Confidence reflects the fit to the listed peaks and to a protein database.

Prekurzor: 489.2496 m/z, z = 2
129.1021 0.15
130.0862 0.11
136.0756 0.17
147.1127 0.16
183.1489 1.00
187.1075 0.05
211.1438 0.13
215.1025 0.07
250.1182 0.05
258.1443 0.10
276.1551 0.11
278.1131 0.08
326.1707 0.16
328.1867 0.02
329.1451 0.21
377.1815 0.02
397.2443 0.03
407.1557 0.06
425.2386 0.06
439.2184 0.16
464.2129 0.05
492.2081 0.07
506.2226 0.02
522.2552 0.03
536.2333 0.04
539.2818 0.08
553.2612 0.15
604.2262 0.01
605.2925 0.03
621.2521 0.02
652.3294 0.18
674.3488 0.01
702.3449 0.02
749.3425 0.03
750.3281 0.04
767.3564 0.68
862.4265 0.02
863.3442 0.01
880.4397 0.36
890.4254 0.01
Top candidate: PIDVNYEK
Match probability: 99%
Alternative assignments: none in contention
Modifications: none | Precursor mass error: -2.0 ppm | Cleavages seen: 7 of 7 | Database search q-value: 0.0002 | Source protein: Poly [ADP-ribose] polymerase 1 (PARP1, P09874) | Observed mass: 976.485 Da | Cleavage: one end was not made by the enzyme | Stretches of unproven order: none
Fragment annotation: a2 183.1489; y6 767.3564; y7 880.4397; internal DVN 329.1451; y5 652.3294; immonium Y 136.0756; y1 147.1127; b3 326.1707; y3 439.2184; y4 553.2612; y1-H2O 129.1021; b2 211.1438; y1-NH3 130.0862; y2 276.1551; y2-H2O 258.1443; internal NY 278.1131; b5 539.2818; internal DVNY 492.2081; internal DV 215.1025; internal NYE 407.1557; b4 425.2386; internal DV-CO 187.1075; internal NY-CO 250.1182; y4-NH3 536.2333; y6-NH3 750.3281; a4 397.2443; b5-NH3 522.2552; y6-H2O 749.3425; internal VNY 377.1815; internal VNYE 506.2226; b6 702.3449; y7-H2O 862.4265; internal IDV 328.1867; a6 674.3488

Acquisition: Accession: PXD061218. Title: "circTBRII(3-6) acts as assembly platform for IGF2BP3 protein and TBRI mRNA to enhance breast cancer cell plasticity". Organism of origin: Homo sapiens. Conditions of this sample: strain: MDA-MB-231; material: cell lysate; extract: RNA pull-down with biotinylated antisense probe, on-bead tryptic digest. Enzyme used for proteolysis: trypsin. Instrument = Orbitrap Exploris 480; fragmentation = HCD.